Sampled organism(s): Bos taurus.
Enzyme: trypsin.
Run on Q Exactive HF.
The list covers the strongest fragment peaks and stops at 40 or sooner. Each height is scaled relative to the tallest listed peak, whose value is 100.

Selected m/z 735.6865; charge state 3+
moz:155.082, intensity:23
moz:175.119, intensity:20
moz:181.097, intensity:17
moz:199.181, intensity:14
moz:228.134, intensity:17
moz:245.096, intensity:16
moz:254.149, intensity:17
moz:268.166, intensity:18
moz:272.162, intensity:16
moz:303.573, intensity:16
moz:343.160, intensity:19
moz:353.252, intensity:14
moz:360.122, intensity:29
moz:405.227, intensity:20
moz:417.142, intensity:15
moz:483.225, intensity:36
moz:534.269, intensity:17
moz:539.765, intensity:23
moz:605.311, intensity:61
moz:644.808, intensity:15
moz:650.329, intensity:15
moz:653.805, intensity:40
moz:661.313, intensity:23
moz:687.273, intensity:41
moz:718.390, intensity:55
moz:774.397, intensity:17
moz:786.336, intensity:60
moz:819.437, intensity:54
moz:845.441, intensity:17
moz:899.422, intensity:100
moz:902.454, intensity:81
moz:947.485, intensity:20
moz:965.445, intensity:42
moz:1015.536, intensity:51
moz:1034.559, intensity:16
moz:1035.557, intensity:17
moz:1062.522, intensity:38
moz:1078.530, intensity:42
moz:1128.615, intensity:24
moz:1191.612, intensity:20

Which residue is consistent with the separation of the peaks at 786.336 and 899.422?
The gap amounts to 113.086; the matching residue is leucine or isoleucine (L/I) at residue mass 113.084.

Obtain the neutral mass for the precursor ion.
M = (m/z − 1.00728) × 3 = 2204.038 Da.

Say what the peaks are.
y1+ +R at 175.119 | y3+ +VM at 405.227 | y4+ +E at 534.269 | y5+ +A at 605.311 | y6+ +L at 718.390 | y7+ +T at 819.437 | y10+ +DGA at 1062.522 | y12++ +PM[Oxidation] at 653.805 | b6+ at 687.273 | b7+ +V at 786.336 | b8+ +L at 899.422 | y12-H2O++ at 644.808 | internal-PM[Oxidation] at 245.096 | internal-PM[Oxidation]D at 360.122 | internal-PM[Oxidation]DG at 417.142

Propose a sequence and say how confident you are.
DFTDHAVLPM[Oxidation]DGATLAEVMR
Match probability: 0.90
Not ruled out: nothing close

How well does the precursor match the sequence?
Computed m/z 735.6820, giving +6.1 ppm error.

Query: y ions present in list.
y1, y3, y4, y5, y6, y7, y10 and y12.

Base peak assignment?
The signal at m/z 899.422 is annotated b8+: the first 8 residues (DFTDHAVL), charge 1+.